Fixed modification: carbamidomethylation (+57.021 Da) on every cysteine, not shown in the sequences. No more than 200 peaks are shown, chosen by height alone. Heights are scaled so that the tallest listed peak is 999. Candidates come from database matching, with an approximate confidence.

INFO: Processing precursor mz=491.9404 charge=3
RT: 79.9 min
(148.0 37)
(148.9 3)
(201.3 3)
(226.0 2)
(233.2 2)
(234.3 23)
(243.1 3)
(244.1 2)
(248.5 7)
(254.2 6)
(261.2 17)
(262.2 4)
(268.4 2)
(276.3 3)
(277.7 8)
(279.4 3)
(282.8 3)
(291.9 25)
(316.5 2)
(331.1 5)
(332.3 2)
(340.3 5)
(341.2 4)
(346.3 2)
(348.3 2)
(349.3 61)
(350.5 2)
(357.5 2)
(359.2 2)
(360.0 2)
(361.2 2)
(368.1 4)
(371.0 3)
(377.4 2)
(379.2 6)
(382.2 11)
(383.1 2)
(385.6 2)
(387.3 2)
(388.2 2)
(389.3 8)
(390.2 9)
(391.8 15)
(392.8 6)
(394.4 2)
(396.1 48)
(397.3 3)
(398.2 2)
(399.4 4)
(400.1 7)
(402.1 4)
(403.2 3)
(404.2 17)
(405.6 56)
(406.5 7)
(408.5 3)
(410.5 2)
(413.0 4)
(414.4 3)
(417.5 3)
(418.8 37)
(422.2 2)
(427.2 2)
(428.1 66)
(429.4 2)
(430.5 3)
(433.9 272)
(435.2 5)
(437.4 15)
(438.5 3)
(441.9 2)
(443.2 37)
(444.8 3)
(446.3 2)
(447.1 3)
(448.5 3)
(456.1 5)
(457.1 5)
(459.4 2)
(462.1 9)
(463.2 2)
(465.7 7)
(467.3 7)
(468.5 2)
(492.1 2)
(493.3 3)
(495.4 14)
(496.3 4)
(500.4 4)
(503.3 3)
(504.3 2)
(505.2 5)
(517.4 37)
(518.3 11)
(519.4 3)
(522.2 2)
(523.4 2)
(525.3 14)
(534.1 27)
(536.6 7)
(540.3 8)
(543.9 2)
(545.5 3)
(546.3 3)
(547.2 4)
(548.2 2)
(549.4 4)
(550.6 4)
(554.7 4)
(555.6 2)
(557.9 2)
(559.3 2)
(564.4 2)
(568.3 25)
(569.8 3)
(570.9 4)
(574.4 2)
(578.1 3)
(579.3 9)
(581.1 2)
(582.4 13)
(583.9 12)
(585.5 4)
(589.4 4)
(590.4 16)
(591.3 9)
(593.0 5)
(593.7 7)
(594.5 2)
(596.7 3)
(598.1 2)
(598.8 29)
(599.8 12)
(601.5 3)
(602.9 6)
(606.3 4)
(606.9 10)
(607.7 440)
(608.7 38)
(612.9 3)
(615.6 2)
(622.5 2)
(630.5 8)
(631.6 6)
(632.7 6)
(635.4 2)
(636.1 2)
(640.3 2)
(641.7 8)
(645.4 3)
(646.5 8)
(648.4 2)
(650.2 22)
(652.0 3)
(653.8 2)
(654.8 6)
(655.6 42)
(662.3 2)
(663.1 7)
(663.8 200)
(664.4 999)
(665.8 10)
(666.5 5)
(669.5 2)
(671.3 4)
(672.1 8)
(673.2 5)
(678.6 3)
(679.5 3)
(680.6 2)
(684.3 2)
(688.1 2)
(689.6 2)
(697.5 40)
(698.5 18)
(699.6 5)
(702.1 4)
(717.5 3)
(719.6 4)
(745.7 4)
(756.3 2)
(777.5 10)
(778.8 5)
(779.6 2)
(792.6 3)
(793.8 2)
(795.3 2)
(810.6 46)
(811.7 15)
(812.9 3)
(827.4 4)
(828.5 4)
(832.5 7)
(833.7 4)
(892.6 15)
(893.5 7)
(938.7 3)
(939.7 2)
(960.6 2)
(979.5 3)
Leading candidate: PRQISDIKQFLE (99%)
Mods: none
Elemental formula: C66H108N18O20
Calculated mass: 1472.7987 Da
Matched intensity: 56%
Protein match: Large ribosomal subunit protein eL38A (rpl3801, Q9USR7)
Location: 2-13
Protein's organism: Schizosaccharomyces pombe
Precursor neutral mass: 1472.799 Da
Fragment annotation: 148.0: y1; 664.4: y5; 291.9: b5^2; 697.5: b6; 349.3: b6^2; 810.6: b7; 534.1: b9^2; 607.7: b10^2; 663.8: b11^2; 698.5: b6 13C; 811.7: b7 13C

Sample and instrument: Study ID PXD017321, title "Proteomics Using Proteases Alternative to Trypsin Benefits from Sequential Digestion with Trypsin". Taxonomy: Schizosaccharomyces pombe OY26. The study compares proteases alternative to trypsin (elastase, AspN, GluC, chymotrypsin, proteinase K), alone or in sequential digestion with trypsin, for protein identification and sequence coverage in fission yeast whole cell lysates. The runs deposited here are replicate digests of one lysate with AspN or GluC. Sample details: strain: oy26; material: whole cell lysate; extract: in-gel digest with GluC. Proteins were digested with Glu-C. The measurements used LTQ Orbitrap Elite as the mass spectrometer and CID for fragmentation. Fragment m/z values are accurate only to about 0.5.